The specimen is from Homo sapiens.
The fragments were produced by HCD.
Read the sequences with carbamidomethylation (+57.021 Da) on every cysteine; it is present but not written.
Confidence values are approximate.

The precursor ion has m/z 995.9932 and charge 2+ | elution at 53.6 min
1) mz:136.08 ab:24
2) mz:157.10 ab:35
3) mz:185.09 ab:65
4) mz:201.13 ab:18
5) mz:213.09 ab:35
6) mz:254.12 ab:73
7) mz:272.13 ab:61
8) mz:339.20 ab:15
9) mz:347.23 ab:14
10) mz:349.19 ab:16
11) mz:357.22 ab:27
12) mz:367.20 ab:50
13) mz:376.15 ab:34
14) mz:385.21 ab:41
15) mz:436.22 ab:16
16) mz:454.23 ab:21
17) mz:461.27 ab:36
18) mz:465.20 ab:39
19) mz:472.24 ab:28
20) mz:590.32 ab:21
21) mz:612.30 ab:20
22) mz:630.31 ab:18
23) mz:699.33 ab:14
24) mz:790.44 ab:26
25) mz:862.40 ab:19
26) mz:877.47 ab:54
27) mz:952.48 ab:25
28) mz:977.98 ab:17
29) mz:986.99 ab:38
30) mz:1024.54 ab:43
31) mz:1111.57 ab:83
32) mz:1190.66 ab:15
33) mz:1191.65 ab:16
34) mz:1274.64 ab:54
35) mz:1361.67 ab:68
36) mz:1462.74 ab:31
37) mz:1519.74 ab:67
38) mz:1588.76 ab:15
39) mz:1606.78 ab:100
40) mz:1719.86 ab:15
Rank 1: SPSLSGTSYSFSSLENTVK
Confidence: almost certain
PTMs: none; Calculated mass: 1989.9531 Da; Share of listed intensity explained: 83%; Precursor neutral mass: 1989.972 Da; Residues whose order the peaks leave open: G6-T7, S13-L14, T17-K19
Matched peaks:
ion	m/z
imm Y	136.08
a2	157.10
b2	185.09
internal-SL	201.13
b3-H2O	254.12
b3	272.13
y3	347.23
a4	357.22
b4-H2O	367.20
b4	385.21
b5-H2O	454.23
y4	461.27
b5	472.24
y5	590.32
b7-H2O	612.30
b7	630.31
b8-H2O	699.33
y7	790.44
b9-H2O	862.40
y8	877.47
y18^2	952.48
precursor-H2O^2	986.99
y9	1024.54
y10	1111.57
y11	1274.64
y12	1361.67
y14	1519.74
y15-H2O	1588.76
y15	1606.78
y16	1719.86